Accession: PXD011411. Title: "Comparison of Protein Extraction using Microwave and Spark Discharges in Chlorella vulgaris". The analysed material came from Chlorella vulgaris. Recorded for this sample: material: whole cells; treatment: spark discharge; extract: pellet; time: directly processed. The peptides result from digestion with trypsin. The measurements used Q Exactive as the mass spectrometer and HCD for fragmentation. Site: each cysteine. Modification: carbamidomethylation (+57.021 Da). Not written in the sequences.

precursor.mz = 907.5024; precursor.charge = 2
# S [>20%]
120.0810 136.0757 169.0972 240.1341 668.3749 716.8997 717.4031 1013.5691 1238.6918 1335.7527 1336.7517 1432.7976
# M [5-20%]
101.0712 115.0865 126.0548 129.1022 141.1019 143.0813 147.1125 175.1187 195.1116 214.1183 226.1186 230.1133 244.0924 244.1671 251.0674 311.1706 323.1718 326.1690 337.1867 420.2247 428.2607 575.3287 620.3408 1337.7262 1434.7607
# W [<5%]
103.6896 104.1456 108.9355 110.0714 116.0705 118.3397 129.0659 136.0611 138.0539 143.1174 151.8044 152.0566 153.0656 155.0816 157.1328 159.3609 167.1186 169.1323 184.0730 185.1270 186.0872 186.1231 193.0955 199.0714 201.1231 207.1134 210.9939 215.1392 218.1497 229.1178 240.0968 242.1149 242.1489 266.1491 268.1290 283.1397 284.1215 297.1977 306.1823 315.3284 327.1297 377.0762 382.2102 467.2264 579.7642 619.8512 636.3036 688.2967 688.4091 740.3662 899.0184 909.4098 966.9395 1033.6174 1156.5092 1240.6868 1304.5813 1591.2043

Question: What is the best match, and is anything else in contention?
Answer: {"AAAPAPPPQPEVLFPVGR": "99%"}

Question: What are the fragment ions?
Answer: {"imm(Q)": 101.07, "a2": 115.09, "imm(F)": 120.08, "int(AP-CO)": 141.10, "b2": 143.08, "int(PP-CO)": 167.12, "int(AP)": 169.10, "y1": 175.12, "a3": 186.12, "int(PP)": 195.11, "int(EV-CO)": 201.12, "b3": 214.12, "int(PQ)": 226.12, "int(EV)": 229.12, "int(AAP)": 240.13, "int(PAP)": 266.15, "b4": 311.17, "int(PPQ)": 323.17, "int(PEV)": 326.17, "int(APAP)": 337.19, "b5": 382.21, "int(PPPQ)": 420.22, "y4": 428.26, "y5": 575.33, "y11^2": 619.85, "y12^2": 668.37, "y6": 688.41, "y13^2": 716.90, "y13^2 13C": 717.40, "y9": 1013.57, "y11": 1238.69, "y12": 1335.75, "y12 13C": 1336.75, "y13": 1432.80}

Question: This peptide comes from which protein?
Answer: Uncharacterized protein (D9Q98_001716, A0A9D4Z086), residues 169 to 186.

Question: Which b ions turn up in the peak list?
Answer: b2, b3, b4 and b5.

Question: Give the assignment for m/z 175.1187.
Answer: That's y1 at m/z 175.1187, in other words the last residue (R), charge 1+.

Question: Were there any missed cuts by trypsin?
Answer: No, none.